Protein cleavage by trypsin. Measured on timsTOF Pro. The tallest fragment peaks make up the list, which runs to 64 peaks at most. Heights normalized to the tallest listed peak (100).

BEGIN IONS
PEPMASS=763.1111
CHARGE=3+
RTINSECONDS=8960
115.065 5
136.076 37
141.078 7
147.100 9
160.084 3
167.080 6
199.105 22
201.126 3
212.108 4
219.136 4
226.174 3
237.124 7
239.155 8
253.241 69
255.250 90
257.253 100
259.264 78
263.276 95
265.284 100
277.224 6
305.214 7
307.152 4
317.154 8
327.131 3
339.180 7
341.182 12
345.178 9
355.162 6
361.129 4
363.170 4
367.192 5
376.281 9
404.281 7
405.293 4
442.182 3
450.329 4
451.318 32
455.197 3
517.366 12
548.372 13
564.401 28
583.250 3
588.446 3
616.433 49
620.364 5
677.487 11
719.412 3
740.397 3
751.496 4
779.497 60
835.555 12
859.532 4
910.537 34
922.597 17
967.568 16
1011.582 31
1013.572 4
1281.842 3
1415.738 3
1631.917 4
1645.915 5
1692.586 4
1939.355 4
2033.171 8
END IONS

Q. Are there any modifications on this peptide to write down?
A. Yes, the following: a TMTpro tag on the N-terminus and a TMTpro tag on K15.

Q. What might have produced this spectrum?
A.
1. (tmtpro)-VLVYMTPEQSASLLK(tmtpro): 99%

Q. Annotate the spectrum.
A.
ion	m/z
Y immonium	136.076
tag ion	305.214
int PEQ	355.162
b1	404.281
y1	451.318
b2	517.366
y2	564.401
b3	616.433
y3	677.487
b4	779.497
y5	835.555
b5	910.537
b6	1011.582

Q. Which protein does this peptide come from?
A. Leucine carboxyl methyltransferase 1 (Lcmt1, G3II57), residues 194 to 208 (other genes whose proteins hold it: 3).

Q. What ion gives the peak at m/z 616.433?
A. m/z 616.433 corresponds to b3, i.e. the first 3 residues (VLV), charge 1+.

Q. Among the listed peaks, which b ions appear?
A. b1, b2, b3, b4, b5 and b6.

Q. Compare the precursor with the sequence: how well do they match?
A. From the calculated m/z, 763.1124, an error of -1.7 ppm follows.